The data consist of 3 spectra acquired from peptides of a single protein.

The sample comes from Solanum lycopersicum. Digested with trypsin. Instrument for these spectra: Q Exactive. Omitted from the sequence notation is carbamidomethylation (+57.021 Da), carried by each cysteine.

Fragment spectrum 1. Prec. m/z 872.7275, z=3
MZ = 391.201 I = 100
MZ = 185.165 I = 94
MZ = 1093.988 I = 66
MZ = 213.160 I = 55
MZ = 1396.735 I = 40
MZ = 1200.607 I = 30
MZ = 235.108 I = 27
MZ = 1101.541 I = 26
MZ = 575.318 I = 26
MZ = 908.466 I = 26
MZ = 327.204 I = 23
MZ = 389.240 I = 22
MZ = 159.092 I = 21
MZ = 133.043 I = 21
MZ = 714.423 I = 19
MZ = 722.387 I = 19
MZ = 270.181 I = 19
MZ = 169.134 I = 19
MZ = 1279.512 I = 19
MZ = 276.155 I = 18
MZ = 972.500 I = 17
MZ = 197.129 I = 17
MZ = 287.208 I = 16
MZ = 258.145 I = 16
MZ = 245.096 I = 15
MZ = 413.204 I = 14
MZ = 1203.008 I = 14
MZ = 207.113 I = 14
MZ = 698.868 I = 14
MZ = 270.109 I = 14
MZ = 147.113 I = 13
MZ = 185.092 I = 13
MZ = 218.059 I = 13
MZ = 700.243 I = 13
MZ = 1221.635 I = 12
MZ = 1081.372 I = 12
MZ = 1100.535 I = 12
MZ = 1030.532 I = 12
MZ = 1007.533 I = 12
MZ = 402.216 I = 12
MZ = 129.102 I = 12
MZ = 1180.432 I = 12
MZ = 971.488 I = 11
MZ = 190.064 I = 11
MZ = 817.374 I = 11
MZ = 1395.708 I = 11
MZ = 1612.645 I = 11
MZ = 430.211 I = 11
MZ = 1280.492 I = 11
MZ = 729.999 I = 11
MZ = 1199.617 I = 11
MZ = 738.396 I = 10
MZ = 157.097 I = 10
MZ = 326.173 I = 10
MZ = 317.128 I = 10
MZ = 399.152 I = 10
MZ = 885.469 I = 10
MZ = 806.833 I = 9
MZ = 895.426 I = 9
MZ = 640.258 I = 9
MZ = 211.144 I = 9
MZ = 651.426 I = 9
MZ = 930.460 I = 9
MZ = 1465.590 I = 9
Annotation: 129.102 = y1-H2O; 133.043 = imm(C(cam)); 147.113 = y1; 159.092 = imm(W); 185.165 = a2; 213.160 = b2; 258.145 = y2-H2O; 270.109 = int PGD; 270.181 = b3; 276.155 = y2; 317.128 = int VGC; 389.240 = y3; 399.152 = int PGDE; 402.216 = a4; 430.211 = b4; 575.318 = y4; 722.387 = y5; 908.466 = y6; 1007.533 = y7; 1093.988 = y18 2+; 1221.635 = y9
Interpretation: IVGCPGDEGEDEHDVVWFWLEK [99%]

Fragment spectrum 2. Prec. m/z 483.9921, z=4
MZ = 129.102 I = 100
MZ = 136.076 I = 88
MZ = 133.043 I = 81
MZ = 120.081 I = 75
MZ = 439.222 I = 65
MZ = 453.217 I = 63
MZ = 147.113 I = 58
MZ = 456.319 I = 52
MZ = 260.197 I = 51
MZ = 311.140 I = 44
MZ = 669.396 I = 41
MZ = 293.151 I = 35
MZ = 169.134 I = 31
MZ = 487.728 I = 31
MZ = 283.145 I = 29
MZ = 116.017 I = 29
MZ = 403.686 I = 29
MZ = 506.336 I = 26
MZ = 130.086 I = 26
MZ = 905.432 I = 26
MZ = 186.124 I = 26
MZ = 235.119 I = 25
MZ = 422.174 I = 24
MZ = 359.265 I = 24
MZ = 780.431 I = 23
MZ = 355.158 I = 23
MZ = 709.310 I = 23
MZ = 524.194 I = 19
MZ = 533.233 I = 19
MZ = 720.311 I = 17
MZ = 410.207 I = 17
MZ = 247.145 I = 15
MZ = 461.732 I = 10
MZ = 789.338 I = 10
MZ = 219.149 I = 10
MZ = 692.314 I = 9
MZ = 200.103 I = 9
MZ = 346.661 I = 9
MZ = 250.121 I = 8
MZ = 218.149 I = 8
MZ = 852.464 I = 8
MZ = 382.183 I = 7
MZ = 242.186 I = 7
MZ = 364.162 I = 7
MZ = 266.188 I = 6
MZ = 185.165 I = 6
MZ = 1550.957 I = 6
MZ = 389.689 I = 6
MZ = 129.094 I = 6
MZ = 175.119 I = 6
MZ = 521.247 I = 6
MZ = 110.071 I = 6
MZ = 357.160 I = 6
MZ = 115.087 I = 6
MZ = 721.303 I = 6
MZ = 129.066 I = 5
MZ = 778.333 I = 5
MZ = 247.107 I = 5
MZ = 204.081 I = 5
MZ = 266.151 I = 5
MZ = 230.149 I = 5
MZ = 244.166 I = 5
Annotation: 110.071 = imm(H); 120.081 = imm(F); 129.102 = y1-H2O; 130.086 = y1-NH3; 133.043 = imm(C(cam)); 136.076 = imm(Y); 147.113 = y1; 186.124 = b2; 200.103 = int AQ; 219.149 = int FV-CO; 235.119 = int PH; 242.186 = y2-H2O; 247.145 = int FV; 260.197 = y2; 266.151 = b3-NH3; 283.145 = int YF-CO; 311.140 = int YF; 355.158 = b6 2+; 357.160 = int CPV; 359.265 = y3; 364.162 = int PHE; 403.686 = b7 2+; 410.207 = int YFV; 453.217 = b8 2+; 506.336 = y4; 524.194 = int PHEC; 533.233 = b9 2+; 669.396 = y5; 709.310 = b6; 720.311 = int PHECPV; 780.431 = y6-NH3; 789.338 = b7-NH3; 905.432 = b8
Interpretation: GKPHECPVCAQYFVLK [99%]

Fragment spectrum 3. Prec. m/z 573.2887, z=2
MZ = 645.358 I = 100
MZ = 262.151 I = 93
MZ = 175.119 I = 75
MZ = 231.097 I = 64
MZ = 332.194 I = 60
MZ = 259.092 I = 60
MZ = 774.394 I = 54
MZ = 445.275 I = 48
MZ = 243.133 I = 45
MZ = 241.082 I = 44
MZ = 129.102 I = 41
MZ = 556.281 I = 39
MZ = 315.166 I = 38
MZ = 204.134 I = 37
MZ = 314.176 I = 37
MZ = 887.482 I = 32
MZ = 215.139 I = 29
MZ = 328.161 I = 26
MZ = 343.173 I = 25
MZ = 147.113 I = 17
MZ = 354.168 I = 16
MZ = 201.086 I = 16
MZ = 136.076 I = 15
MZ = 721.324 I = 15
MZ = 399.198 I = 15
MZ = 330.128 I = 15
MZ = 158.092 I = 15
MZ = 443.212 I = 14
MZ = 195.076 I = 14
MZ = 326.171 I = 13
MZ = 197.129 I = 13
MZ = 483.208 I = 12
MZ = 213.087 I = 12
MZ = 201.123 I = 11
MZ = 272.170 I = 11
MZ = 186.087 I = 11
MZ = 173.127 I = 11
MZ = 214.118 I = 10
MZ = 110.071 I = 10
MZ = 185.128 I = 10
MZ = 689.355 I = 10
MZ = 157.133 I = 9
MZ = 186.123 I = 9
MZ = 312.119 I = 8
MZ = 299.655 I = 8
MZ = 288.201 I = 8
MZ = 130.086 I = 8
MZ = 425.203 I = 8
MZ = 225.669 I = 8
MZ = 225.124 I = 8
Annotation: 129.102 = y1-H2O; 130.086 = y1-NH3; 147.113 = y1; 158.092 = int QG-CO; 186.087 = int QG; 186.123 = y2-H2O; 201.086 = int EA; 204.134 = y2; 215.139 = int EL-CO; 225.124 = int EL-H2O; 231.097 = a2; 241.082 = b2-H2O; 243.133 = int EL; 259.092 = b2; 312.119 = int EAE-H2O; 314.176 = y6-H2O 2+; 315.166 = y3-NH3; 330.128 = int EAE; 332.194 = y3; 354.168 = b3-H2O; 443.212 = int ELEA; 445.275 = y4; 483.208 = b4-H2O; 645.358 = y6; 774.394 = y7; 887.482 = y8
Interpretation: EELEAEIQGK [99%]

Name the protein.
Uncharacterized protein (LOC101267245, A0A3Q7GWM7).

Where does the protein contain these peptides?
EELEAEIQGK (72-81), IVGCPGDEGEDEHDVVWFWLEK (110-131), GKPHECPVCAQYFVLK (132-147).

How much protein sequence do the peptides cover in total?
covered=48; length=165 residues; coverage=29%